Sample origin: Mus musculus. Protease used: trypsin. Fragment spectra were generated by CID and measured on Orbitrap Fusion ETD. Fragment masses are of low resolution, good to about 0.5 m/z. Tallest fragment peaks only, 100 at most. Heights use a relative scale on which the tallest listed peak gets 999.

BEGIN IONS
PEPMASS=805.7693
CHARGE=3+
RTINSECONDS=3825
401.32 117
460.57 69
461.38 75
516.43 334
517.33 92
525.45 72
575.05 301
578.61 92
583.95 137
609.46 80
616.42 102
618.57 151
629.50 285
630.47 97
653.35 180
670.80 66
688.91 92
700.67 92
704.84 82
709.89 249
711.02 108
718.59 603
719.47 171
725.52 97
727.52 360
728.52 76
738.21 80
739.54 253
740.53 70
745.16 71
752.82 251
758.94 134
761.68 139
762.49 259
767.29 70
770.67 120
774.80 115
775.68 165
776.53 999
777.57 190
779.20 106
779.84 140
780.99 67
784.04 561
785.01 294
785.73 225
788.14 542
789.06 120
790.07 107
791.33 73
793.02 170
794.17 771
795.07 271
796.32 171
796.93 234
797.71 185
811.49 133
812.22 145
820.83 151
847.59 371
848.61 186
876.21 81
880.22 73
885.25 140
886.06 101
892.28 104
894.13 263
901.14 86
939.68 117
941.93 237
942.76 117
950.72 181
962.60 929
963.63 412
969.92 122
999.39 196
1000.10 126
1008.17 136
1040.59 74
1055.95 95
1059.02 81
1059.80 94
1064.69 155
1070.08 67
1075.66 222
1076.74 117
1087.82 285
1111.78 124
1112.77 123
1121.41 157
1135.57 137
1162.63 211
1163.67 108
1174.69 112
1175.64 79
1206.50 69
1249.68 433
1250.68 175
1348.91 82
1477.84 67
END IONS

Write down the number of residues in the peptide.
The peptide has 22 residues.

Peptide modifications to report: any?
No, nothing to report.

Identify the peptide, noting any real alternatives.
  QLGPGKKNDEVSSLDAFLDLIR (0.99)

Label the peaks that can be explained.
{"401.32": "y3", "516.43": "y4", "517.33": "y4+i", "575.05": "b11-H2O²⁺", "583.95": "b11²⁺", "618.57": "b12-H2O²⁺", "629.50": "y5", "630.47": "y5+i", "670.80": "b13²⁺", "718.59": "b14-H2O²⁺", "727.52": "b14²⁺", "739.54": "y13²⁺", "776.53": "y6", "777.57": "y6+i", "788.14": "y14-H2O²⁺", "796.93": "y14²⁺", "811.49": "b16-H2O²⁺", "820.83": "b16²⁺", "847.59": "y7", "848.61": "y7+i", "894.13": "b17²⁺", "950.72": "b18²⁺", "962.60": "y8", "963.63": "y8+i", "1008.17": "b19²⁺", "1064.69": "b20²⁺", "1075.66": "y9", "1076.74": "y9+i", "1087.82": "y20²⁺", "1121.41": "b21²⁺", "1162.63": "y10", "1163.67": "y10+i", "1249.68": "y11", "1250.68": "y11+i", "1348.91": "y12", "1477.84": "y13"}

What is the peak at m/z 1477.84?
m/z 1477.84 is labelled y13, which refers to the last 13 residues (EVSSLDAFLDLIR), charge 1+.

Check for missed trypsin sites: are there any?
Missed cleavages: 2; C-terminal to K6 and K7.

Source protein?
Excitatory amino acid transporter 2 (Slc1a2, P43006), residues 152 to 173.